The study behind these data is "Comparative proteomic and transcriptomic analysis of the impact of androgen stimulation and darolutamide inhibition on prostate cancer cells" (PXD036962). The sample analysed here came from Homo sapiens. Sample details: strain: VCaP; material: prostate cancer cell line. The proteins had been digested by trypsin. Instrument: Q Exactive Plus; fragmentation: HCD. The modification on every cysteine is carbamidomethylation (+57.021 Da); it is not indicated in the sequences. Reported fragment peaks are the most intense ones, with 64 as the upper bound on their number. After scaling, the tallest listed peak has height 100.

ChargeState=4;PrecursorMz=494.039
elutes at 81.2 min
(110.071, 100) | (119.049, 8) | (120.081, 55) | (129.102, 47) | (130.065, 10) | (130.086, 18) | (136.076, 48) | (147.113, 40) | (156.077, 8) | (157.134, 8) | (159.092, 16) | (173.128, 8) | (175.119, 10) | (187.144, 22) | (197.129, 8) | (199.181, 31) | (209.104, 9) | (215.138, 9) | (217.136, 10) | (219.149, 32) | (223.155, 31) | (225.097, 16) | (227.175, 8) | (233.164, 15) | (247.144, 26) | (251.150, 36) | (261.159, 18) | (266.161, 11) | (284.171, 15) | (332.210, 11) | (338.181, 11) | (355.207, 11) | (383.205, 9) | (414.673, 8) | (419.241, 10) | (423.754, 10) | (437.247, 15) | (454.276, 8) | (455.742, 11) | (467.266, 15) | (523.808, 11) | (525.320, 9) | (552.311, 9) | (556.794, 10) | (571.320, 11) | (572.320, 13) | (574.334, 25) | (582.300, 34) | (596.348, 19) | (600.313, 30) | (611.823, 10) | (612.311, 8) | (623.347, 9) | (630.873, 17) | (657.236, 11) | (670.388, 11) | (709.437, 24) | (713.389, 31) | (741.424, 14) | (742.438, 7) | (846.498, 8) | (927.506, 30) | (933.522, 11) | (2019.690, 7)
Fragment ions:
110.071: imm(H)
136.076: imm(Y)
129.102: y1-H2O
147.113: y1
251.150: b2
582.300: b5-H2O
199.181: int LL-CO
223.155: a2
713.389: b6
600.313: b5
574.334: y11(2+)
709.437: y7
187.144: int LT-CO
596.348: y6
130.086: y1-NH3
630.873: y12(2+)
225.097: int SH
437.247: b4
467.266: y9(2+)
284.171: y2
572.320: a5
523.808: y10(2+)
266.161: y2-H2O
355.207: y3
332.210: b3-H2O
338.181: y3-NH3
933.522: y9
419.241: b4-H2O
423.754: y8(2+)
215.138: int LT
209.104: int AH
525.320: y5
227.175: int LL
846.498: y8
454.276: y4
197.129: int LT-H2O
Best candidate: HIVSYLLTLSHLAAVAHK
Probability: 0.99
Next best: none in contention
Mods: none
Elemental formula: C92H149N25O23
Calculated mass: 1972.1258 Da
Explained intensity: 66%
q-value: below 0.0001
From protein: Probable arginine--tRNA ligase, mitochondrial (RARS2, Q5T160)
Organism: Homo sapiens
Order taken from the database: H1-I2, V3-S4